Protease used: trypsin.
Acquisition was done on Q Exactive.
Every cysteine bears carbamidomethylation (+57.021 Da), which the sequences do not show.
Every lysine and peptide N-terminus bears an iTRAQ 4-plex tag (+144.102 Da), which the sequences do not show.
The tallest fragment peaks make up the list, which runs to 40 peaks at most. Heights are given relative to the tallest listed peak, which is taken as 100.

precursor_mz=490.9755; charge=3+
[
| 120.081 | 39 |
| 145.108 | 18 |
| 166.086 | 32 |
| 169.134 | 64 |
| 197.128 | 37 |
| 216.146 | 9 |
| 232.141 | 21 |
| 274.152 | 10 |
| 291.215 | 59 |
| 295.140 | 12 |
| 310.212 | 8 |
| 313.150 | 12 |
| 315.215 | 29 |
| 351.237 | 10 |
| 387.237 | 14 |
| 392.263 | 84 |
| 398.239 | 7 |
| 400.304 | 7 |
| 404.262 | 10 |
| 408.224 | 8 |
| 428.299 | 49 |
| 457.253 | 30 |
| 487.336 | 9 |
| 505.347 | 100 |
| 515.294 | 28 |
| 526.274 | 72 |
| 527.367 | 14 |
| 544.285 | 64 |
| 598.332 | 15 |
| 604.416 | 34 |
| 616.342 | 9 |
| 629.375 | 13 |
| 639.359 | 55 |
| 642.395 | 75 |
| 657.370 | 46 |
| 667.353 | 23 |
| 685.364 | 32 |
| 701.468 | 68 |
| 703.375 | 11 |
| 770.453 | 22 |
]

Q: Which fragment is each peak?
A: 291.215: y1 | 392.263: y2 | 505.347: y3 | 604.416: y4 | 701.468: y5 | 351.237: y5(2+) | 232.141: b1 | 457.253: b4 | 544.285: b5 | 657.370: b6 | 770.453: b7 | 487.336: y3-H2O | 526.274: b5-H2O | 639.359: b6-H2O | 629.375: a6 | 169.134: internal PV-CO | 197.128: internal PV | 310.212: internal LPV | 313.150: internal PGAS | 145.108: tag ion

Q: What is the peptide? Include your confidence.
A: SPGASLLPVLTK
Confidence: 99%
Also possible: none found

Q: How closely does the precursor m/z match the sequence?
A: Theoretical m/z 490.9760; mass error -1.0 ppm.

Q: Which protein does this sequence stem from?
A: Triokinase/FMN cyclase (Tkfc, Q8VC30), residues 511 to 522.